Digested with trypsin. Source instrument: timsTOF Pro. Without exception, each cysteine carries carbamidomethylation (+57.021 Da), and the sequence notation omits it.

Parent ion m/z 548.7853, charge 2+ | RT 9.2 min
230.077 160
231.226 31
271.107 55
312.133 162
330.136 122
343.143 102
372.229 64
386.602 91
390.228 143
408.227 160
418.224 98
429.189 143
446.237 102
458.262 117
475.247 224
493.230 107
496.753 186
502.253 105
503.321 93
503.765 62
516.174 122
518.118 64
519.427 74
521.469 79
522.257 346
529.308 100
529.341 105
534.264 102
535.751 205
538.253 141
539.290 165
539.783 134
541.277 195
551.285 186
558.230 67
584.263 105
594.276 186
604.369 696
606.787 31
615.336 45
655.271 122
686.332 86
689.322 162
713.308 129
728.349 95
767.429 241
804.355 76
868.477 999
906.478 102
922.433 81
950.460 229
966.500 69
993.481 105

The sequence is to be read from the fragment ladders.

The precursor ion at m/z 548.7853 carries charge 2+, so its neutral mass is 1095.556 Da.

y series from the C-terminal end, starting value H2O + H+ (19.018):
y? 390.228: +371.210 = an open gap
y? 503.321: +113.093 = L/I
y? 604.369: +101.048 = T
y? 767.429: +163.060 = Y
y? 868.477: +101.048 = T
Interval from the last y ion to the full peptide (MH+): 228.09 = perhaps M + P, or N + N (order unknown)

b ladder, starting at 1.007 for a proton, read from the N-terminus:
b? 330.136: +329.129 = an open gap
b? 950.460: +620.324 = an open gap
MH+ less water exceeds the last b ion by 128.09, corresponding to K

Joining the ladders at b 950.460 and y 390.228: 243.12 = perhaps D + K, or G + W, or R + S (order unknown)

The steps fix <228.09>TYTL<243.12>K, where a mass stands for residues that they leave open. Any L could be I.

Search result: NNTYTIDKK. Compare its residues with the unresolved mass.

The gap of 228.09 is NN, calculated 228.086.
The gap of 243.12 is DK, calculated 243.122.
Peptide mass: 1095.556 Da (calculated).

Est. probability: 99%
Interpreted peaks:
390.228  y3
503.321  y4
604.369  y5
767.429  y6
868.477  y7
330.136  b3
950.460  b8
372.229  y3-H2O
312.133  b3-H2O
689.322  b6-H2O
804.355  b7-H2O
539.783  parent-H2O++
458.262  internal TIDK
493.230  internal YTID